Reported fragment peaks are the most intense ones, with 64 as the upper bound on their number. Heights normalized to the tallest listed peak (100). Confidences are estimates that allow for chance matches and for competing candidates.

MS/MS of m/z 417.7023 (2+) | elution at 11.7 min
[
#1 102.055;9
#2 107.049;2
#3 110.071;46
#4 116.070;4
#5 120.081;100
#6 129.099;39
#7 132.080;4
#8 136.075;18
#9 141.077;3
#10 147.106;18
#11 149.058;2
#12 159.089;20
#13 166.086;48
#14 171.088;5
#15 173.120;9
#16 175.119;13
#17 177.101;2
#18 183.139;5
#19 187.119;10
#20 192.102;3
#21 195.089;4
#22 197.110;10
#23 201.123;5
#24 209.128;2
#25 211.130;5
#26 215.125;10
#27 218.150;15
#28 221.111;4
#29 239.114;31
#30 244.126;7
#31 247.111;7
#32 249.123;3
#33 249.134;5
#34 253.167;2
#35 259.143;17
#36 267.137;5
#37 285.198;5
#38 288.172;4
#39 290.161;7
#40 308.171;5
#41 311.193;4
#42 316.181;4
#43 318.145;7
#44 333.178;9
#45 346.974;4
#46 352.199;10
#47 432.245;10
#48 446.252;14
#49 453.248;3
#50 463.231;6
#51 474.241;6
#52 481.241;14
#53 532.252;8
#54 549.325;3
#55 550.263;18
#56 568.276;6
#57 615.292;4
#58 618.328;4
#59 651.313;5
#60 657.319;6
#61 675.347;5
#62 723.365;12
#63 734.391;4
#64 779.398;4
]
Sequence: HTIESTF [probable, 95%]
Modified residues: none; Elemental formula: C37H55N9O13; Calculated mass: 833.3919 Da; Error: -2.3 ppm; Bond coverage: 5 of 6; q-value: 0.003; Peptide ends: one end was not made by the enzyme; Residues the ladder does not order: H1-T2
Assigned peaks:
[
#1 102.055;9 immonium E
#2 107.049;2 ?
#3 110.071;46 immonium H
#4 116.070;4 ?
#5 120.081;100 immonium F
#6 129.099;39 ?
#7 132.080;4 ?
#8 136.075;18 ?
#9 141.077;3 ?
#10 147.106;18 ?
#11 149.058;2 ?
#12 159.089;20 ?
#13 166.086;48 y1
#14 171.088;5 ?
#15 173.120;9 ?
#16 175.119;13 ?
#17 177.101;2 ?
#18 183.139;5 ?
#19 187.119;10 ?
#20 192.102;3 ?
#21 195.089;4 ?
#22 197.110;10 ?
#23 201.123;5 ?
#24 209.128;2 ?
#25 211.130;5 ?
#26 215.125;10 ?
#27 218.150;15 ?
#28 221.111;4 ?
#29 239.114;31 b2
#30 244.126;7 ?
#31 247.111;7 ?
#32 249.123;3 y2-H2O
#33 249.134;5 ?
#34 253.167;2 ?
#35 259.143;17 ?
#36 267.137;5 y2
#37 285.198;5 ?
#38 288.172;4 ?
#39 290.161;7 ?
#40 308.171;5 ?
#41 311.193;4 ?
#42 316.181;4 ?
#43 318.145;7 ?
#44 333.178;9 ?
#45 346.974;4 ?
#46 352.199;10 b3
#47 432.245;10 ?
#48 446.252;14 ?
#49 453.248;3 a4
#50 463.231;6 b4-H2O
#51 474.241;6 ?
#52 481.241;14 b4
#53 532.252;8 ?
#54 549.325;3 ?
#55 550.263;18 b5-H2O
#56 568.276;6 b5
#57 615.292;4 ?
#58 618.328;4 ?
#59 651.313;5 b6-H2O
#60 657.319;6 ?
#61 675.347;5 ?
#62 723.365;12 ?
#63 734.391;4 ?
#64 779.398;4 ?
]

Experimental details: Peptides were generated by digestion with trypsin.